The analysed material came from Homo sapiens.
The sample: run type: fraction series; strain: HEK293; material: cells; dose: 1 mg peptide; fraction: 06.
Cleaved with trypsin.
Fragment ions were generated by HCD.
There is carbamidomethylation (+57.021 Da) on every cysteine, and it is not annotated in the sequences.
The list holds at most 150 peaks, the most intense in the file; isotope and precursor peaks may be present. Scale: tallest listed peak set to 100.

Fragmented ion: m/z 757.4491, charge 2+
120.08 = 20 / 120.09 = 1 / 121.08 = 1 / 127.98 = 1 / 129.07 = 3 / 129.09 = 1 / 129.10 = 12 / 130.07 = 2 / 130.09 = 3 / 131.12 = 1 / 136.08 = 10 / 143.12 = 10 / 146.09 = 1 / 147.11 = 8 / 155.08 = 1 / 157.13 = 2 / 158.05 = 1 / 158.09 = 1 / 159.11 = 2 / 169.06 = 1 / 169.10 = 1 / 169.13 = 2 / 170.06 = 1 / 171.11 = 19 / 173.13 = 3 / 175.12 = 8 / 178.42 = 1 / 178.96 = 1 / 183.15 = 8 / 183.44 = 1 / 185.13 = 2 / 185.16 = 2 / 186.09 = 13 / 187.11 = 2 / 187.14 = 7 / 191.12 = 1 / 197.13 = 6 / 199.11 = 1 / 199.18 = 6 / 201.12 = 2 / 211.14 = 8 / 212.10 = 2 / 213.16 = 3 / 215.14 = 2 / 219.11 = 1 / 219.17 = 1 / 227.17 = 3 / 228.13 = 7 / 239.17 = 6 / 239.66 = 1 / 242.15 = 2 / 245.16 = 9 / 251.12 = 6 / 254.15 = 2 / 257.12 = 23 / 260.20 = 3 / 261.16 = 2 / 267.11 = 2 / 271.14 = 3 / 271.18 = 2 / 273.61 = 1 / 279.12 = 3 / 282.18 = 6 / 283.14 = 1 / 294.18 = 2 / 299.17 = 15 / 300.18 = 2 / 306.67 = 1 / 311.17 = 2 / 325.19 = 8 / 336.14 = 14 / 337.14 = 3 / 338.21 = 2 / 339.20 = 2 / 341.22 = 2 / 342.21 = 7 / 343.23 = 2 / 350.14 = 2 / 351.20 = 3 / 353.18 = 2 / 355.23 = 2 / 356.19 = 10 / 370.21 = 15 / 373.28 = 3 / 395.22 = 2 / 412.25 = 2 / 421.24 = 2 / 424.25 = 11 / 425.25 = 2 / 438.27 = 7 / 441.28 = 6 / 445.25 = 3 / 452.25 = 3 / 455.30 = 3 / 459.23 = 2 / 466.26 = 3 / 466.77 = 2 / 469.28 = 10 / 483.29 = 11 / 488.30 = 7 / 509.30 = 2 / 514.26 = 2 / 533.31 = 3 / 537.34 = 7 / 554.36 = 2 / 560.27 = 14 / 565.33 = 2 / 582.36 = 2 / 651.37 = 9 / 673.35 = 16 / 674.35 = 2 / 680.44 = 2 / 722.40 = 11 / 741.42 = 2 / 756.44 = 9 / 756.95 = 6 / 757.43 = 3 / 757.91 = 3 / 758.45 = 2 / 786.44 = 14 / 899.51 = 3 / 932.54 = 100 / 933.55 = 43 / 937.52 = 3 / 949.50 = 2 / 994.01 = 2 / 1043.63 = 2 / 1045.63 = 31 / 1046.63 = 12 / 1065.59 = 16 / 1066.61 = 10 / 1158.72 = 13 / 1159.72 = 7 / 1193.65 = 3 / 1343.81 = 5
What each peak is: 147.11 (y1 +K), 260.20 (y2 +L), 373.28 (y3 +L), 488.30 (y4 +N(deam)), 651.37 (y5 +Y), 722.40 (y6 +A), 932.54 (y8 +PL), 466.77 (y8^2+), 1045.63 (y9 +L), 1158.72 (y10 +L), 1343.81 (y12 +GQ), 171.11 (b2 +VA), 228.13 (b3 +G), 356.19 (b4 +Q), 469.28 (b5 +L), 582.36 (b6 +L), 129.10 (y1-18), 130.09 (y1-17), 452.25 (b5-17), 565.33 (b6-17), 143.12 (a2), 441.28 (a5), 257.12 (internal AGQ), 282.18 (internal PLA), 299.17 (internal GQL), 350.14 (internal AYN(deam)), 355.23 (internal QLL), 370.21 (internal AGQL), 412.25 (internal GQLL), 445.25 (internal PLAY), 560.27 (internal PLAYN(deam)), 673.35 (internal PLAYN(deam)L), 136.08 (Y immonium), 300.18 (internal GQL M+1), 674.35 (internal PLAYN(deam)L M+1), 933.55 (y8 M+1), 1046.63 (y9 M+1), 1159.72 (y10 M+1)
Leading candidate: VAGQLLPLAYN(deam)LLK (99%)
Monoisotopic mass: 1512.8916 Da
Explained intensity: 56%
Cleavages seen: 11 of 13